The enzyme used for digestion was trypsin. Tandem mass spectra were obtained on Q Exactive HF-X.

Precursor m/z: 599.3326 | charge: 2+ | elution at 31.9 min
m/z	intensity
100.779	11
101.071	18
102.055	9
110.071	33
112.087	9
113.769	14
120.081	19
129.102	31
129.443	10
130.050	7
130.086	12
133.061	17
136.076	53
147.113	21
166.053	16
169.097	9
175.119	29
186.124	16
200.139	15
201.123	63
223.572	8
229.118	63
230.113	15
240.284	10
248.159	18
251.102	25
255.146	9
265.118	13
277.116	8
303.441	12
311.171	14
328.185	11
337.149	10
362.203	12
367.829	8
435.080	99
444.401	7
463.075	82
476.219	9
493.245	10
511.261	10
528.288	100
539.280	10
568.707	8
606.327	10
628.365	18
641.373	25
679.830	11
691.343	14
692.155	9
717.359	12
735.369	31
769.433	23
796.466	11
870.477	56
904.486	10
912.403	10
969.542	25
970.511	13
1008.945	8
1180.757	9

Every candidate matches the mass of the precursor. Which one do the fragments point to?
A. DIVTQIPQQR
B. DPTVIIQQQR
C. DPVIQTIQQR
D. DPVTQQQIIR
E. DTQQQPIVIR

Option A.

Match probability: 99%
Marked peaks: 175.119 y1 +R, 528.288 y4 +PQQ, 641.373 y5 +I, 769.433 y6 +Q, 870.477 y7 +T, 969.542 y8 +V, 229.118 b2 +DI, 328.185 b3 +V, 511.261 y4-NH3, 539.280 b5-H2O, 201.123 a2, 101.071 immonium Q, 112.087 immonium R-NH3